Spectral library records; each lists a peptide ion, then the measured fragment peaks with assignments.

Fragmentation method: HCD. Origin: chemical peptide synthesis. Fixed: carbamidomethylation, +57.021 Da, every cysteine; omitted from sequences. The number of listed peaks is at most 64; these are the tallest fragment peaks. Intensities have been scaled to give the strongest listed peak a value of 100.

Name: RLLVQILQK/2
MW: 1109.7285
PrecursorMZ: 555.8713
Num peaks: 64
120.081 2
129.066 6
129.102 36 y1-H2O
130.086 22 y1-NH3
130.103 2
131.118 4
147.113 31 y1
157.109 3
199.181 2 int. LL-CO
213.123 3
214.156 2 int. QI-CO
222.124 3
225.123 3
225.171 2
227.176 3 int. LL
228.134 3 int. VQ
239.150 11
240.134 14
241.114 2
241.676 3 b4++
242.150 12 int. QI
257.161 29 y2-H2O
258.144 51 y2-NH3
270.192 2 b2
275.171 16 y2
291.708 3
305.705 24 b5++
341.218 3 int. LVQ
353.218 7
355.234 2 int. QIL
355.282 2 a3
362.248 5 b6++
371.229 2 y3-NH3
383.276 12 b3
388.255 12 y3
454.355 6
465.321 2 b4-NH3
482.345 34 b4
499.372 9
501.342 3 y4
538.846 2
547.359 18 p-NH3++
565.383 2
582.409 9 a5
593.377 10 b5-NH3
610.404 100 b5
678.467 5
695.493 66 a6
706.462 8 b6-NH3
707.479 4
722.505 6
723.488 91 b6
791.551 3
792.572 3
808.577 51 a7
819.546 4 b7-NH3
820.566 2
836.572 56 b7
853.599 5
936.636 15 a8
947.610 2 b8-NH3
964.631 18 b8
981.657 2
982.647 5
Estimated confidence: 0.99

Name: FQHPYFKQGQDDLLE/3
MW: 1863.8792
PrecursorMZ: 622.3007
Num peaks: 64
102.055 2 Imm-E
120.081 2 Imm-F
129.102 2
130.050 8 y1-H2O
148.061 61 y1
169.097 3
240.134 2
243.134 2 y2-H2O
245.114 2
261.145 19 y2
368.193 8
413.193 6 b3
436.219 3
497.894 4
526.258 2
526.591 2
529.288 2
531.784 6
535.588 6
558.282 1
564.283 1
566.214 1
573.288 2
594.287 2
594.778 2
604.316 3
605.283 2
612.832 4
613.304 6
613.810 9
615.656 1
615.967 1
616.298 3 p-H2O+++
631.313 2 b10++
673.311 2 b5
688.330 1
688.825 2 b11++
722.361 2
737.331 2 b12-H2O++
746.337 18 b12++
749.321 2
780.378 2
785.374 3
785.864 2
788.882 4
793.874 7 b13-H2O++
794.370 10 b13-NH3++
795.383 2 y13++
802.879 100 b13++
820.372 6 b6
836.921 1
837.420 2
841.902 2
845.423 8
846.415 3
850.417 6 b14-H2O++
850.911 11 b14-NH3++
859.421 83 b14++
876.449 8
898.469 2
1045.513 2 y9
1075.543 2
1131.401 2
1305.645 2
Estimated confidence: 0.99

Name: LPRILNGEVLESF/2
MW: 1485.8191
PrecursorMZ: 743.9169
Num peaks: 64
120.081 4 Imm-F
166.086 14 y1
217.082 4 int. ES
235.108 2 y2-H2O
243.135 8 int. LE
245.113 9
253.118 64 y2
330.167 6 int. LES
342.202 2 int. EVL
364.150 13 y3-H2O
367.246 4 b3
382.161 21 y3
477.234 5 y4-H2O
480.331 3 b4
482.799 3
488.291 3
495.245 17 y4
496.798 26 b9++
539.344 5
544.831 3 b10-NH3++
553.341 25 b10++
561.320 21
568.332 2
593.414 8 b5
594.313 6 y5
595.830 7
603.864 9
604.836 10
608.862 4 b11-H2O++
609.353 8 b11-NH3++
609.845 3
613.343 2
617.862 100 b11++
638.865 6
643.864 3
647.382 7
652.373 23 b12-H2O++
653.365 4
661.378 63 b12++
669.368 2
670.380 2
687.380 4 y12++
707.461 7 b6
715.323 2
715.864 2
716.349 4
720.922 2
725.915 4
726.409 7
734.403 3
734.914 39 p-H2O++
735.413 39 p-H2O++ isotope
735.905 6
780.377 3 y7
879.502 2
893.521 16 b8
895.426 2
992.590 48 b9
1105.673 42 b10
1121.625 4
1234.717 44 b11
1241.675 6
1321.763 3
1322.744 2
Estimated confidence: 0.99

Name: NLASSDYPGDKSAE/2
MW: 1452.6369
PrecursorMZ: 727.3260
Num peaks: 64
129.102 2
148.061 8 y1
183.113 3
187.108 3
200.139 45 a2
219.097 5 y2
228.134 63 b2
259.092 2
271.176 4 a3
282.145 3 b3-NH3
299.171 41 b3
306.129 4 y3
341.181 3
368.192 3 b4-H2O
369.177 3 b4-NH3
386.203 11 b4
398.204 7 int. PGDK
434.224 6 y4
455.225 5 b5-H2O
512.271 3
549.253 6 y5
553.225 3
556.272 3 int. PGDKSA
570.252 5 b6-H2O
571.236 4 b6-NH3
588.260 13 b6
604.755 2 y12-H2O++
606.274 5 y6
609.274 3 b12-H2O++
609.777 5 b12-H2O++ isotope
613.762 5 y12++
618.279 5 b12++
644.794 4 b13-H2O++
653.800 3 b13++
663.310 3
670.303 4 y13++
675.296 2
694.847 2
699.805 2
703.325 100 y7
706.304 3
709.313 9
715.305 3
716.289 6
717.834 4
718.320 18 p-H2O++
723.331 4 a7
733.315 9 b7-H2O
734.299 9 b7-NH3
751.326 15 b7
848.379 3 b8
850.359 2
866.389 22 y8
981.418 12 y9
1008.431 4
1050.445 2 y10-H2O
1068.445 21 y10
1137.463 4 y11-H2O
1155.479 55 y11
1200.543 2
1208.505 4 y12-H2O
1226.516 38 y12
1235.545 3 b12
1306.590 4 b13
Estimated confidence: 0.99

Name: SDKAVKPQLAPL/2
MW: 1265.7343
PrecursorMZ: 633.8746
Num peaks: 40
129.103 6
136.075 1
148.061 2
199.179 1
229.155 100 y2
300.192 7 y3
311.121 2
313.152 2 b3-H2O
331.161 3 b3
384.184 2 b4-H2O
402.198 6 b4
410.241 2 int. PQLA
483.255 1 b5-H2O
484.279 1 b9++
501.267 17 b5
505.803 2
510.794 1 b10-H2O++
511.289 1 b10-NH3++
519.801 19 b10++
532.846 10 y10++
538.335 7
546.278 1
568.329 9 b11++
577.332 1
605.258 1
624.313 1
624.880 7
625.856 1
629.363 8 b6
638.387 10 y6
708.444 2
766.484 9 y7
836.551 2
854.481 1 b8
865.553 6 y8
936.590 7 y9
956.485 1
967.560 7 b9
1038.596 70 b10
1040.431 1
Estimated confidence: 0.99